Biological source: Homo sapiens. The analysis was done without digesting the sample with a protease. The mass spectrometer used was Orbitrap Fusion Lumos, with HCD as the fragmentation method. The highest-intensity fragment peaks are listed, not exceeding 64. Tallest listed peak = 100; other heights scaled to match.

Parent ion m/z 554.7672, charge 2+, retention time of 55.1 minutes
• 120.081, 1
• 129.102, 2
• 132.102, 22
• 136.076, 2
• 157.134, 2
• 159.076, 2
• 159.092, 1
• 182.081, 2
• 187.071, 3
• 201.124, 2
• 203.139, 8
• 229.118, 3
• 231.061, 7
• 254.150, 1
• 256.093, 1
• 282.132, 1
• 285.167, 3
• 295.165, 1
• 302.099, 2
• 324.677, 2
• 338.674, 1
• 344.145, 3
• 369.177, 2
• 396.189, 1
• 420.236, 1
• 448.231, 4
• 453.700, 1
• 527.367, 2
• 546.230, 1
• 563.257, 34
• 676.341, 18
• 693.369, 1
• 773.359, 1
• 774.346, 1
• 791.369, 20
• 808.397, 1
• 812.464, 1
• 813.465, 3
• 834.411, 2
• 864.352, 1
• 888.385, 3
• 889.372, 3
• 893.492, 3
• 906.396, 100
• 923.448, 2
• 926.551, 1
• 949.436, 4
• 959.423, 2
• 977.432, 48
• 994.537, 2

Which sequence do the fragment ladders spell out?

The neutral mass is 1107.520 Da for the 2+ precursor at m/z 554.7672.

b series | from N-terminus | start H+ (1.007):
b2 285.167: +284.160 = perhaps Q + R (order unknown)
b3 448.231: +163.064 = Y
b4 563.257: +115.026 = D
b5 676.341: +113.084 = L/I
b6 791.369: +115.028 = D
b7 906.396: +115.027 = D
b8 977.432: +71.036 = A
From the final b ion to the full peptide (MH+, water subtracted): 113.08 = L/I

That gives [284.160]YDLDDAL; these steps do not settle the rest. Any L could be I.

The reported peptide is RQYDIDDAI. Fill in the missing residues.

284.160: RQ, 284.160 by calculation
Total: 1107.520 Da calculated, 1107.520 Da from the precursor.

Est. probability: 99%
Annotated peaks:
* 132.10 = y1 +I
* 203.14 = y2 +A
* 285.17 = b2 +RQ
* 448.23 = b3 +Y
* 563.26 = b4 +D
* 282.13 = b4 2+
* 676.34 = b5 +I
* 338.67 = b5 2+
* 791.37 = b6 +D
* 396.19 = b6 2+
* 906.40 = b7 +D
* 453.70 = b7 2+
* 977.43 = b8 +A
* 546.23 = b4-NH3
* 773.36 = b6-H2O
* 774.35 = b6-NH3
* 888.39 = b7-H2O
* 889.37 = b7-NH3
* 959.42 = b8-H2O
* 420.24 = a3
* 949.44 = a8
* 159.08 = internal-DA-CO
* 187.07 = internal-DA
* 201.12 = internal-DI-CO
* 229.12 = internal-DI
* 231.06 = internal-DD
* 302.10 = internal-DDA
* 344.15 = internal-DID
* 136.08 = Y immonium